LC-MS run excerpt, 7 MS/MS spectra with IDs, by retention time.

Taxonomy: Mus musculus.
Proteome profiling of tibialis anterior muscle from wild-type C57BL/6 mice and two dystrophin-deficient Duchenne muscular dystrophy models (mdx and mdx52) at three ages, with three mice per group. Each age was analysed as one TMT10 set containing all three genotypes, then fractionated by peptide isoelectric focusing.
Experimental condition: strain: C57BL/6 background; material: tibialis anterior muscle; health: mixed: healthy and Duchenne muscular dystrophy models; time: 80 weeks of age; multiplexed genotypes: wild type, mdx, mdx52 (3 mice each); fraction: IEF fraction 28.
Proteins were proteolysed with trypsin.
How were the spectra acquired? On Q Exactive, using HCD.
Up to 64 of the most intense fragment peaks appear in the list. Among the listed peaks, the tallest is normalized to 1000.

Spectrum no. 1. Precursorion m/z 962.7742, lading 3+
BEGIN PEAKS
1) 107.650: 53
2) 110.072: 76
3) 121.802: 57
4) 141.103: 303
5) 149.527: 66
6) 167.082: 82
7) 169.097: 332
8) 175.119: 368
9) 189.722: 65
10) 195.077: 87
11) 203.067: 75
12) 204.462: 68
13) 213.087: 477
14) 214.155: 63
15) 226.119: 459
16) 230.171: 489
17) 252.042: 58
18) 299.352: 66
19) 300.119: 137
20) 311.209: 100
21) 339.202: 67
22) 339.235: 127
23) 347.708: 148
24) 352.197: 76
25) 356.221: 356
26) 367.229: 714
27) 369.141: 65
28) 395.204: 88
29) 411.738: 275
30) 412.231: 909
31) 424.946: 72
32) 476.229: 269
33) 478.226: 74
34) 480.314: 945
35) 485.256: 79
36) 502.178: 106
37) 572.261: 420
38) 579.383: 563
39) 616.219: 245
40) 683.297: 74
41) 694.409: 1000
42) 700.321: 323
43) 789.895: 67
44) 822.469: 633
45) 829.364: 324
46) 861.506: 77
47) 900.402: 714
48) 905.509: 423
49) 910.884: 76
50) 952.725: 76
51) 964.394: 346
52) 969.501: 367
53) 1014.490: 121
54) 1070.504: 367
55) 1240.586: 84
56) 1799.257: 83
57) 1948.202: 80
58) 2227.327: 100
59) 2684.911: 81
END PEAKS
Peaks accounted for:
175.119  y1 +R
476.229  y4 +PGM[Oxidation]
964.394  y8
910.884  y17++
367.229  b1 +[TMT6plex]-H
480.314  b2 +L
579.383  b3 +V
694.409  b4 +D
347.708  b4++
822.469  b5 +Q
411.738  b5++
969.501  b6 +M[Oxidation]
485.256  b6++
412.231  y4-CH4SO
572.261  y5-CH4SO
700.321  y6-CH4SO
829.364  y7-CH4SO
900.402  y8-CH4SO
1070.504  y10-CH4SO
905.509  b6-CH4SO
339.235  a1
141.103  internal PA-CO
169.097  internal PA
203.067  internal DS
213.087  internal PD
226.119  internal PAG
300.119  internal PDS
339.202  internal PAGL
502.178  internal PDSSD
616.219  internal PDSSDN
110.072  immonium H
230.171  intact tag
First choice: [TMT6plex]-HLVDQM[Oxidation]PDSSDNPAGLAEQC[Carbamidomethyl]PGM[Oxidation]R
P(correct): 85%
Lower-ranked matches: -
Monoisotopic mass: 2885.2945 Da
Share of listed intensity explained: 84%
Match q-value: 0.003
Observed mass: 2885.301 Da
Order not fixed by the main ion series: D8-L16, A17-C20, P21-M23

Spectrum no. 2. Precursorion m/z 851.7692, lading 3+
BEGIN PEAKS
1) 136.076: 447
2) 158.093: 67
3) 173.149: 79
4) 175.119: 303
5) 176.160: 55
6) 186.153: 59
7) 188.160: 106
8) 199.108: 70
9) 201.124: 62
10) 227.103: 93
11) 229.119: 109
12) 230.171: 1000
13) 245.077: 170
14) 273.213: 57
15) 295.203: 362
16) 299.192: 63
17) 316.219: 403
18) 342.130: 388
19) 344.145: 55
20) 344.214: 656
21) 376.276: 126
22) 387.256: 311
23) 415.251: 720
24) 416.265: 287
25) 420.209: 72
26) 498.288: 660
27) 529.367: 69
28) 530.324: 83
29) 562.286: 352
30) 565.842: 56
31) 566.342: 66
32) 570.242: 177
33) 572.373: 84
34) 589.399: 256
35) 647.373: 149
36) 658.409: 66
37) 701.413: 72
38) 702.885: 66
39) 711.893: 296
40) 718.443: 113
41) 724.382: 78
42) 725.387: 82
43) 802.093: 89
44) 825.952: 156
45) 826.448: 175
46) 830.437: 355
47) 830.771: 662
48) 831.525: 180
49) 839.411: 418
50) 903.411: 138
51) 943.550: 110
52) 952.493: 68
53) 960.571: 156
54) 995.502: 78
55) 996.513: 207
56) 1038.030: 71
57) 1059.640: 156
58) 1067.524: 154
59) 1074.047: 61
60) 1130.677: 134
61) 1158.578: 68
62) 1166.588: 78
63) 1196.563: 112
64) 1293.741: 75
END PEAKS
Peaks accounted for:
175.119  y1 +R
589.399  y3 +GK[TMT6plex]
295.203  y3++
718.443  y4 +E
831.525  y5 +I
416.265  y5++
960.571  y6 +E
1059.640  y7 +V
530.324  y7++
1130.677  y8 +A
565.842  y8++
1293.741  y9 +Y
647.373  y9++
711.893  y10++ +E
825.952  y12++ +ID
996.513  y15++ +PED
344.214  b1 +[TMT6plex]-N
415.251  b2 +A
562.286  b3 +M[Oxidation]
903.411  b6 +PED
158.093  y1-NH3
572.373  y3-NH3
701.413  y4-NH3
943.550  y6-NH3
702.885  y10-H2O++
498.288  b3-CH4SO
724.382  b5-CH4SO
839.411  b6-CH4SO
952.493  b7-CH4SO
1067.524  b8-CH4SO
1196.563  b9-CH4SO
316.219  a1
387.256  a2
830.437  precursor-CH4SO+++
199.108  internal PE-CO
201.124  internal DI-CO
227.103  internal PE
229.119  internal DI
245.077  internal ED
342.130  internal PED
344.145  internal DID
570.242  internal PEDID
136.076  immonium Y
230.171  intact tag
566.342  y8++ 13C
826.448  y12++ 13C
830.771  precursor-CH4SO+++ 13C
First choice: [TMT6plex]-NAM[Oxidation]PEDIDEYAVEIEGK[TMT6plex]R
P(correct): 99%
Lower-ranked matches: -
Monoisotopic mass: 2552.2834 Da
Share of listed intensity explained: 90%
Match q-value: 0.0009
Observed mass: 2552.286 Da
Order not fixed by the main ion series: P4-D6, I7-D8, G16-K17

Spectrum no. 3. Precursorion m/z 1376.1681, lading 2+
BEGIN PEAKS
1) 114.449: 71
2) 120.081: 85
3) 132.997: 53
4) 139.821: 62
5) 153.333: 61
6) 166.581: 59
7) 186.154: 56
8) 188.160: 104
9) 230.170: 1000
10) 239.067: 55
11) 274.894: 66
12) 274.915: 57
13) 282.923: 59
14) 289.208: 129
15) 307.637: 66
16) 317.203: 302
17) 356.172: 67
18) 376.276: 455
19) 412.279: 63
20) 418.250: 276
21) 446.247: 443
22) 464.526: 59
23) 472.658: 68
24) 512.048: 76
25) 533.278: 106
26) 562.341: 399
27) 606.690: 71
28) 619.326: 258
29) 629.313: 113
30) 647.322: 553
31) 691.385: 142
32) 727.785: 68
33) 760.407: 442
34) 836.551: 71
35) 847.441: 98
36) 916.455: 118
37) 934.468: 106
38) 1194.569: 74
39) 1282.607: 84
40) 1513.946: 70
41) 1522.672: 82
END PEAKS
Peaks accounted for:
376.276  y1 +K[TMT6plex]
562.341  y3 +GE
691.385  y4 +E
1282.607  y9
317.203  b1 +[TMT6plex]-S
446.247  b2 +E
533.278  b3 +S
647.322  b4 +N
760.407  b5 +L
847.441  b6 +S
934.468  b7 +S
629.313  b4-H2O
916.455  b7-H2O
289.208  a1
418.250  a2
619.326  a4
120.081  immonium F
230.170  intact tag
First choice: [TMT6plex]-SESNLSSVC[Carbamidomethyl]YIFESNNEGEK[TMT6plex]
P(correct): 99%
Lower-ranked matches: -
Monoisotopic mass: 2750.3111 Da
Share of listed intensity explained: 77%
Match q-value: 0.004
Observed mass: 2750.322 Da
Order not fixed by the main ion series: V8-I11, F12-N16, G18-E19

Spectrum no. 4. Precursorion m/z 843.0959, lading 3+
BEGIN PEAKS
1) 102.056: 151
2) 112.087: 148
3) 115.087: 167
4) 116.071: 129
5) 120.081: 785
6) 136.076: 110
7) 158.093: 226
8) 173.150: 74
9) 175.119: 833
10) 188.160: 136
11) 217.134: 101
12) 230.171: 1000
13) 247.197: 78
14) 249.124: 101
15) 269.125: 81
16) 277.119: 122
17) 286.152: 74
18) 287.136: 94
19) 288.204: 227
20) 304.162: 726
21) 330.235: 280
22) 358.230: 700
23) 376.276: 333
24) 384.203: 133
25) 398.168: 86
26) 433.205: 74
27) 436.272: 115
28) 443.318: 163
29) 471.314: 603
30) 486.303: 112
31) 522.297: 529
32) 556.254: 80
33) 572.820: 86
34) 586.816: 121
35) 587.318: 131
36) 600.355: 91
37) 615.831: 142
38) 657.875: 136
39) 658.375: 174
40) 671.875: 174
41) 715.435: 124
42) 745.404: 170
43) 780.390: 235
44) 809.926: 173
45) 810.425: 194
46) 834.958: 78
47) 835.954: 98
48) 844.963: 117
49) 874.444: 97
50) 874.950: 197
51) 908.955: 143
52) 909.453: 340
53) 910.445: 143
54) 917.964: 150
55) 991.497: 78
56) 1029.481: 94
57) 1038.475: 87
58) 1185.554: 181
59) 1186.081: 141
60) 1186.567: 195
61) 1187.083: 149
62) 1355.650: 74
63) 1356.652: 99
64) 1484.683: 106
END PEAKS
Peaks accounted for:
175.119  y1 +R
304.162  y2 +E
433.205  y3 +E
780.390  y6 +SFI
1038.475  y8 +EE
1185.554  y9 +F
1355.650  y11 +GI
1484.683  y12 +E
358.230  b1 +[TMT6plex]-Q
471.314  b2 +L
715.435  b4 +PF
436.272  b5++ +R
522.297  b7++ +GD
586.816  b8++ +E
671.875  b10++ +GI
745.404  b11++ +F
809.926  b12++ +E
874.444  b13++ +E
917.964  b14++ +S
991.497  b15++ +F
158.093  y1-NH3
286.152  y2-H2O
287.136  y2-NH3
908.955  b14-H2O++
909.453  b14-NH3++
330.235  a1
443.318  a2
249.124  internal FE-CO
277.119  internal FE
102.056  immonium E
112.087  immonium R-NH3
120.081  immonium F
230.171  intact tag
587.318  b8++ 13C
810.425  b12++ 13C
874.950  b13++ 13C
1186.567  y9 13C
1356.652  y11 13C
First choice: [TMT6plex]-QLPFRGDEGIFEESFIEER
P(correct): 99%
Lower-ranked matches: -
Monoisotopic mass: 2526.2594 Da
Share of listed intensity explained: 75%
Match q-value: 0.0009
Observed mass: 2526.266 Da
Order not fixed by the main ion series: P3-F4, G6-D7, G9-I10

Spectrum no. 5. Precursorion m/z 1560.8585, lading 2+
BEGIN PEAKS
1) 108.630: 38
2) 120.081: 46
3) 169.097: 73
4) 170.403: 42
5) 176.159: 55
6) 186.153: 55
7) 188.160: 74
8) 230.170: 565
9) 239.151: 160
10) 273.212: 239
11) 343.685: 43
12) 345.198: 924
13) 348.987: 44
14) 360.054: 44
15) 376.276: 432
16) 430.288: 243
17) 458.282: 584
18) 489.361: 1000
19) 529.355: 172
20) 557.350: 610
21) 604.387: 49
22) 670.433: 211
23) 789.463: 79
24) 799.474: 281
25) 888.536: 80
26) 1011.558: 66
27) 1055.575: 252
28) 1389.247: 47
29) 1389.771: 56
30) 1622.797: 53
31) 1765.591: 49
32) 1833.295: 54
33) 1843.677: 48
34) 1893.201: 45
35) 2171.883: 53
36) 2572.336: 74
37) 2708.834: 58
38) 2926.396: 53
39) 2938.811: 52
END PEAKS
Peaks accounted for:
376.276  y1 +K[TMT6plex]
489.361  y2 +L
604.387  y3 +D
789.463  y5 +GQ
888.536  y6 +V
1055.575  y17++
345.198  b1 +[TMT6plex]-D
458.282  b2 +L
557.350  b3 +V
670.433  b4 +I
799.474  b5 +E
1011.558  b7 +PD
430.288  a2
529.355  a3
169.097  internal PA
120.081  immonium F
230.170  intact tag
First choice: [TMT6plex]-DLVIEPDVRPAFSSYSVQVGQDLK[TMT6plex]
P(correct): 90%
Lower-ranked matches: -
Monoisotopic mass: 3119.6909 Da
Share of listed intensity explained: 80%
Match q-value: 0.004
Observed mass: 3119.702 Da
Order not fixed by the main ion series: P6-D7, V8-Q18, G20-Q21

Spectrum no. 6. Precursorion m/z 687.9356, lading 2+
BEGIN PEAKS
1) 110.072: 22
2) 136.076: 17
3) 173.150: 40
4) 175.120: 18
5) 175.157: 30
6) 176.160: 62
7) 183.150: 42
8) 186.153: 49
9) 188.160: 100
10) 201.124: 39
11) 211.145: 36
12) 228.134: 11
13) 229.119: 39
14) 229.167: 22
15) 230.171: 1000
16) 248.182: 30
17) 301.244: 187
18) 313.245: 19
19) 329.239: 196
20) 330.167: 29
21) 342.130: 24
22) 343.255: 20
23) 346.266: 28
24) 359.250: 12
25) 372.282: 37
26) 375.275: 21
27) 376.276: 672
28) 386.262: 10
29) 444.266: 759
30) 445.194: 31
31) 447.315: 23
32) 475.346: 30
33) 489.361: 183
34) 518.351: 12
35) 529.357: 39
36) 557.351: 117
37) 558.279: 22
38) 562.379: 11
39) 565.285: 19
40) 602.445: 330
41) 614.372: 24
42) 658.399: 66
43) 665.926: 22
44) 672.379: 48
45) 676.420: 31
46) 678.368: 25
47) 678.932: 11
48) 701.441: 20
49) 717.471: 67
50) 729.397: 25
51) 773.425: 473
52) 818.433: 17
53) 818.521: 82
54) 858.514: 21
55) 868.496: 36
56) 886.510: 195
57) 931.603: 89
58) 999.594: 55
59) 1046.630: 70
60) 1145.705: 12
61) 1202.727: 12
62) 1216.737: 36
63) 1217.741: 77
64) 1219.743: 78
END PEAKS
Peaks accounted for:
376.276  y1 +K[TMT6plex]
489.361  y2 +I
602.445  y3 +L
717.471  y4 +D
818.521  y5 +T
931.603  y6 +I
1046.630  y7 +D
329.239  b1 +[TMT6plex]-V
444.266  b2 +D
557.351  b3 +I
658.399  b4 +T
773.425  b5 +D
886.510  b6 +L
999.594  b7 +I
359.250  y1-NH3
868.496  b6-H2O
301.244  a1
529.357  a3
858.514  a6
678.932  precursor-H2O++
201.124  internal DI-CO
229.119  internal DI
330.167  internal DIT
445.194  internal DITD
230.171  intact tag
First choice: [TMT6plex]-VDITDLIK[TMT6plex]
P(correct): 99%
Lower-ranked matches: -
Monoisotopic mass: 1373.8536 Da
Share of listed intensity explained: 80%
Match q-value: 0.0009
Observed mass: 1373.857 Da
Order not fixed by the main ion series: none

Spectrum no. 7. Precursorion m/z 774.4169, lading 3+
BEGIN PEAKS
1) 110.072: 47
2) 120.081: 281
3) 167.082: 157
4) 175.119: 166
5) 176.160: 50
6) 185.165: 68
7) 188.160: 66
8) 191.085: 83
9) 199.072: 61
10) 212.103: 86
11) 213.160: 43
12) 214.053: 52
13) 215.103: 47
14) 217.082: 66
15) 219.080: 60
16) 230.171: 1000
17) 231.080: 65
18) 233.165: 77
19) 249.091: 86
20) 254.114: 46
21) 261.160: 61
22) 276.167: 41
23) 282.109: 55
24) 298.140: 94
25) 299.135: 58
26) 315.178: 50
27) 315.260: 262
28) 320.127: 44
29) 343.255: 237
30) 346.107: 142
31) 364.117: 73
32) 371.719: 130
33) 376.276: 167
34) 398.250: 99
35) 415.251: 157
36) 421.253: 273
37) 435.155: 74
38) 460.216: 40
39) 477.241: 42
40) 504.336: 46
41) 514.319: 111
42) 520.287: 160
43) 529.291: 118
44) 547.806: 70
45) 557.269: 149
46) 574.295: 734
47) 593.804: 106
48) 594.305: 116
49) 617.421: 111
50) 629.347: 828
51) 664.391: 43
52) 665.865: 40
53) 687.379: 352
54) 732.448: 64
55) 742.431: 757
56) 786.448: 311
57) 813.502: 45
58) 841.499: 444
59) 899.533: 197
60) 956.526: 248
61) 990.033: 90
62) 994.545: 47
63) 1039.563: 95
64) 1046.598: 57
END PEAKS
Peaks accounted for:
175.119  y1 +R
276.167  y2 +T
477.241  y4 +NS
574.295  y5 +P
687.379  y6 +I
786.448  y7 +V
899.533  y8 +L
1046.598  y9 +F
415.251  b2 +[TMT6plex]-GQ
514.319  b3 +V
629.347  b4 +D
742.431  b5 +L
841.499  b6 +V
956.526  b7 +D
460.216  y4-NH3
557.269  y5-NH3
1039.563  b8-H2O
813.502  a6
185.165  internal LV-CO
191.085  internal M[Oxidation]A-CO
199.072  internal DT-H2O
212.103  internal PN
213.160  internal LV
215.103  internal VD
217.082  internal DT
219.080  internal M[Oxidation]A
231.080  internal TM[Oxidation]-H2O
233.165  internal FL-CO
249.091  internal TM[Oxidation]
261.160  internal FL
299.135  internal PNS
320.127  internal TM[Oxidation]A
346.107  internal DTM[Oxidation]-H2O
364.117  internal DTM[Oxidation]
435.155  internal DTM[Oxidation]A
120.081  immonium F
230.171  intact tag
First choice: [TMT6plex]-GQVDLVDTM[Oxidation]AFLVIPNSTR
P(correct): 99%
Lower-ranked matches: -
Monoisotopic mass: 2320.2300 Da
Share of listed intensity explained: 72%
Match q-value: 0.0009
Observed mass: 2320.229 Da
Order not fixed by the main ion series: G1-Q2, T8-A10, N16-S17